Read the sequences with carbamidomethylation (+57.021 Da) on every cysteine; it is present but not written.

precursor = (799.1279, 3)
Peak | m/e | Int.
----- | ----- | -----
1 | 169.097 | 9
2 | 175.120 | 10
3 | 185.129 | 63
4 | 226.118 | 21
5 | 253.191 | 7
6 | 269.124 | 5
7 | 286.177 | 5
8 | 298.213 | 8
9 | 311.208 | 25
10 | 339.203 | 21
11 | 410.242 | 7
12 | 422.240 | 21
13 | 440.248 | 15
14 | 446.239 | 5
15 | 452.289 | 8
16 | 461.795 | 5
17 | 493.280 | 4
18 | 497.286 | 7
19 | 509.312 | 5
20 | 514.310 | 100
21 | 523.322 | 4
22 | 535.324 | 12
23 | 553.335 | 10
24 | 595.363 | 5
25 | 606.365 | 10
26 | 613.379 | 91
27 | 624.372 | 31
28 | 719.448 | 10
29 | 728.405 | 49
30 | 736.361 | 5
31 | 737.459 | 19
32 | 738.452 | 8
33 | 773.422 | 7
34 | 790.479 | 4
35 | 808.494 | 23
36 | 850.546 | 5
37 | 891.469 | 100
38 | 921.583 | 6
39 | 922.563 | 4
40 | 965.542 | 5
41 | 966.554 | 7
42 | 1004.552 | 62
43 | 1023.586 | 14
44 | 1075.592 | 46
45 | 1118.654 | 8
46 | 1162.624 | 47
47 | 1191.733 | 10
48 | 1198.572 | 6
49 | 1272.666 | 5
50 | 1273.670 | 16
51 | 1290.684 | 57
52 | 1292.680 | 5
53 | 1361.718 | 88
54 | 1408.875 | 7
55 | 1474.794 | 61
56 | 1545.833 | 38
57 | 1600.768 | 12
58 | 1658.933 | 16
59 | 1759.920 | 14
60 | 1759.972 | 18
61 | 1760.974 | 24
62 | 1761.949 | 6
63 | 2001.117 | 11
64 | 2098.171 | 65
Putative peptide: IALPAGITIALAQSALYDVPGGKR 99%
Elemental formula: C109H183N29O31 | Monoisotopic mass: 2394.3635 Da | Backbone bonds with an ion: 19 of 23 | Order not fixed by the main ion series: I1-A2, P20-K23
Peak assignments:
m/z 175.120: y1
m/z 514.310: y5
m/z 613.379: y6
m/z 728.405: y7
m/z 891.469: y8
m/z 446.239: y8²⁺
m/z 1004.552: y9
m/z 1075.592: y10
m/z 1162.624: y11
m/z 1290.684: y12
m/z 1361.718: y13
m/z 1474.794: y14
m/z 1545.833: y15
m/z 773.422: y15²⁺
m/z 1658.933: y16
m/z 1759.972: y17
m/z 965.542: y19²⁺
m/z 2001.117: y20
m/z 2098.171: y21
m/z 185.129: b2
m/z 298.213: b3
m/z 523.322: b6
m/z 737.459: b8
m/z 850.546: b9
m/z 921.583: b10
m/z 497.286: y5-NH3
m/z 1272.666: y12-H2O
m/z 719.448: b8-H2O
m/z 169.097: internal PA
m/z 226.118: internal PAG
m/z 286.177: internal TIA
m/z 339.203: internal LPAG
m/z 440.248: internal PAGIT
m/z 553.335: internal PAGITI
m/z 1760.974: y17 13C

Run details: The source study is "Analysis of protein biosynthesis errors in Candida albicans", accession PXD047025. The material is from Candida albicans. Protease: trypsin. The mass spectrometer was Q Exactive.